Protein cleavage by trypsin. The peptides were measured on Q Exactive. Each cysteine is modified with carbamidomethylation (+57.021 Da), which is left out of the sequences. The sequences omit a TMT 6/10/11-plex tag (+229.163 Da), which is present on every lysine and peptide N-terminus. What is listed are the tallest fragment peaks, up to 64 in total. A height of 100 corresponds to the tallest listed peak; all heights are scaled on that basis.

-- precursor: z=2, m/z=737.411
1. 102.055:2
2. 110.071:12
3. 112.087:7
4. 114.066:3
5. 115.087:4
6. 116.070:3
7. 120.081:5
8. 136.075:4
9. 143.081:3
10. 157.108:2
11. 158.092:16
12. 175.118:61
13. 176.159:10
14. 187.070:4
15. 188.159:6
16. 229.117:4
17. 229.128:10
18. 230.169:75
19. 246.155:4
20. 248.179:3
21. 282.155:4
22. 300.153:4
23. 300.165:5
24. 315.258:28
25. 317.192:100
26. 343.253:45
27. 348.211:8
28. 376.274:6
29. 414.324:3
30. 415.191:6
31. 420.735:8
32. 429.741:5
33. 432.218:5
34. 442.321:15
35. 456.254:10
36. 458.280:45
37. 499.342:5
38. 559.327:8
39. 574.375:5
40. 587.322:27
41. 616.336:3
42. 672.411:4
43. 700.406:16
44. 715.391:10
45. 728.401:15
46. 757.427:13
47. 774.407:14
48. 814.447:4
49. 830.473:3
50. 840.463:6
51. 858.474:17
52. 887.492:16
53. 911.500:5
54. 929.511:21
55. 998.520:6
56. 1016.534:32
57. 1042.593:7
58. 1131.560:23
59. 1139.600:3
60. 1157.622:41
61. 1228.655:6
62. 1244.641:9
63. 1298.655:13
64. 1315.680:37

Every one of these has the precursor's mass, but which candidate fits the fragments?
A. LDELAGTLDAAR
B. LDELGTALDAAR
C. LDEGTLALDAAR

Candidate B, LDELGTALDAAR. Match counts for b and y ions: 16 for A, 19 for B and 17 for C.

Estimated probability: 0.99
Assigned peaks: 102.055 -> imm. E, 112.087 -> imm. R-NH3, 115.087 -> internal AA-CO, 143.081 -> internal AA, 157.108 -> y1-H2O, 158.092 -> y1-NH3, 175.118 -> y1, 187.070 -> internal DA, 229.117 -> internal LD, 229.128 -> y2-NH3, 230.169 -> intact tag, 246.155 -> y2, 300.153 -> internal ELG, 300.165 -> y3-NH3, 315.258 -> a1, 317.192 -> y3, 343.253 -> b1, 415.191 -> y4-NH3, 432.218 -> y4, 458.280 -> b2, 559.327 -> a3, 587.322 -> b3, 616.336 -> y6, 672.411 -> a4, 700.406 -> b4, 728.401 -> parent-H2O++, 757.427 -> b5, 774.407 -> y8, 840.463 -> b6-H2O, 858.474 -> b6, 887.492 -> y9, 911.500 -> b7-H2O, 929.511 -> b7, 998.520 -> y10-H2O, 1016.534 -> y10, 1042.593 -> b8, 1131.560 -> y11, 1157.622 -> b9, 1228.655 -> b10